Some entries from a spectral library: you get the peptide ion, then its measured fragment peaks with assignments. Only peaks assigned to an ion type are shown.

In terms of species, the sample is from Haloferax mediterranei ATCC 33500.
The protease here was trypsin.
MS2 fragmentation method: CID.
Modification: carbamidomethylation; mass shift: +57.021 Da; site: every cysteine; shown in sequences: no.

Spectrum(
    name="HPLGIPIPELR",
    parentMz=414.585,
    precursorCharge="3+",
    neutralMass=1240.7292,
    ions=[(70.0646,1.00,"immonium P"),(86.0962,0.14,"immonium L/I"),(110.0704,0.03,"immonium H"),(112.0882,0.02,"immonium R-NH3"),(235.1166,0.08,"b2"),(257.6528,0.15,"y4²⁺"),(259.6571,0.02,"b5²⁺"),(268.1640,0.02,"int(PLG)"),(288.2031,0.08,"y2"),(308.1871,0.05,"b6²⁺"),(330.1871,0.02,"b3-H2O"),(417.2427,0.02,"y3"),(490.3107,0.05,"a5"),(514.2972,0.63,"y4"),(518.3087,0.57,"b5"),(615.3608,0.01,"b6"),(627.3813,0.02,"y5"),(724.4272,0.01,"y6")]
)
Estimated probability: 0.99

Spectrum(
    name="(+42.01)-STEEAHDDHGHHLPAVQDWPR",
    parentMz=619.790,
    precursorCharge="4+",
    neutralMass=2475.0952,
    ions=[(70.0645,0.73,"immonium P"),(72.0807,1.00,"immonium V"),(86.0950,0.60,"immonium L/I"),(101.0711,0.85,"immonium Q"),(102.0549,0.53,"a1"),(110.0695,0.89,"immonium H"),(130.0477,0.76,"b1"),(175.1181,0.76,"y1"),(213.0844,0.48,"b2-H2O"),(259.0914,0.36,"int(EE)"),(272.1718,0.65,"y2"),(342.1278,0.86,"b3-H2O"),(360.1388,0.35,"b3"),(458.2475,0.77,"y3"),(484.7528,0.45,"y8²⁺"),(573.2795,0.42,"y4"),(698.2661,0.62,"b12²⁺"),(701.3380,0.84,"y5"),(754.8014,0.47,"b13²⁺"),(800.3932,0.43,"y6"),(838.8507,0.74,"b15²⁺"),(968.5007,0.51,"y8")]
)
Estimated probability: 0.90

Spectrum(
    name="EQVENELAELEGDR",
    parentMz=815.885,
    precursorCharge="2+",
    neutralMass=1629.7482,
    ions=[(72.0799,0.26,"immonium V"),(84.0437,0.24,"immonium E-H2O"),(102.0541,0.22,"a1"),(175.1199,0.24,"y1"),(229.1156,0.29,"int(VE)"),(240.0964,0.58,"b2-H2O"),(258.1089,1.00,"b2"),(339.1674,0.38,"b3-H2O"),(347.1649,0.73,"y3"),(357.1721,0.27,"b3"),(468.2053,0.10,"b4-H2O"),(476.2060,0.31,"y4"),(486.2225,0.14,"b4"),(573.2703,0.12,"y10²⁺"),(582.2416,0.14,"b5-H2O"),(589.2952,0.45,"y5"),(711.2912,0.36,"b6-H2O"),(712.2818,0.16,"b6-NH3"),(718.3345,0.57,"y6"),(729.3109,0.18,"b6"),(789.3729,0.52,"y7"),(807.3836,0.30,"p-NH3²⁺"),(902.4536,0.37,"y8"),(1031.4929,0.17,"y9"),(1145.5430,0.42,"y10"),(1274.5679,0.30,"y11"),(1373.6500,0.29,"y12")]
)
Estimated probability: 0.99

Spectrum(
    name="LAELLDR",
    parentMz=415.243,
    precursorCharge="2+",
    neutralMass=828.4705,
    ions=[(86.0955,1.00,"immonium L/I"),(157.1322,0.81,"a2"),(175.1185,0.26,"y1"),(185.1274,0.87,"b2"),(273.1231,0.16,"y2-NH3"),(290.1452,0.14,"y2"),(403.2284,0.08,"y3"),(406.7319,0.24,"p-NH3²⁺"),(427.2506,0.10,"b4"),(516.3094,0.43,"y4"),(627.3482,0.11,"y5-H2O"),(645.3572,0.46,"y5"),(716.3892,0.22,"y6")]
)
Estimated probability: 0.99